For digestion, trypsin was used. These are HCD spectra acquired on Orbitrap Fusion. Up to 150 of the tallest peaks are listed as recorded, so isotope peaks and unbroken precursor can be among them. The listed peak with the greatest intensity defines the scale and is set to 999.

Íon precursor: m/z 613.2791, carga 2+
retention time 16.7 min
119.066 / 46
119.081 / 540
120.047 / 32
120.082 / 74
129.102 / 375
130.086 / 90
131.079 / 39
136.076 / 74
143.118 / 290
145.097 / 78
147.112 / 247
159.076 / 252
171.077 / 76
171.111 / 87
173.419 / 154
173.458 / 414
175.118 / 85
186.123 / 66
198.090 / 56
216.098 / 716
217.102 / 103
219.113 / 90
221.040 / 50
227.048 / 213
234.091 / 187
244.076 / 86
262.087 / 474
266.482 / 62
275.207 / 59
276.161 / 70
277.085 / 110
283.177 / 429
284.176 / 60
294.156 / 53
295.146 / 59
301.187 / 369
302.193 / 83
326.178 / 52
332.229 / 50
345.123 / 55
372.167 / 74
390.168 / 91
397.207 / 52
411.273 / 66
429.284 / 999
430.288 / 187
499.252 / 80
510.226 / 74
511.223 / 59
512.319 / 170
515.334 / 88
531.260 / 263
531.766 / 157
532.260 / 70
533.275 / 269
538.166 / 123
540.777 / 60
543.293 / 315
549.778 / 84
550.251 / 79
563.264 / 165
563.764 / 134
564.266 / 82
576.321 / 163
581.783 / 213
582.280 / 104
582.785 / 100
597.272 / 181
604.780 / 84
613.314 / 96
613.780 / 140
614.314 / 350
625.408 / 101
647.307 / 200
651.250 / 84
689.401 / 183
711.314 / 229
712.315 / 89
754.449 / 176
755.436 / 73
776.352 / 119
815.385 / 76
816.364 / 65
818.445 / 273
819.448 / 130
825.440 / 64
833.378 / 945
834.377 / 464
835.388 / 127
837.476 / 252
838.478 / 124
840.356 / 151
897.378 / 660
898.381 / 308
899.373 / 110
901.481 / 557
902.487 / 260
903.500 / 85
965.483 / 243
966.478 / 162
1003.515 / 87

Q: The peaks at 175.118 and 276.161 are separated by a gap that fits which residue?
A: Observed difference: 101.043. Matching residue: threonine (T). Residue mass: 101.048.

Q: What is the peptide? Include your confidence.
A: TGGIGENSSM[Oxidation]TR (very strong, 99%)

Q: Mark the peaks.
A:
m/z 131.079: a2
m/z 159.076: b2
m/z 175.118: y1
m/z 198.090: b3-H2O
m/z 216.098: b3
m/z 217.102: b3 13C
m/z 276.161: y2
m/z 510.226: y4
m/z 597.272: y5
m/z 647.307: y6-CH4SO
m/z 711.314: y6
m/z 712.315: y6 13C
m/z 776.352: y7-CH4SO
m/z 833.378: y8-CH4SO
m/z 834.377: y8-CH4SO 13C
m/z 835.388: y8-CH4SO 13C2
m/z 840.356: y7
m/z 897.378: y8
m/z 898.381: y8 13C

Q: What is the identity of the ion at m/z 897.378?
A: The ion at m/z 897.378 is y8, corresponding to the last 8 residues (GENSSMTR), charge 1+.

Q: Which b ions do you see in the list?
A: b2 and b3.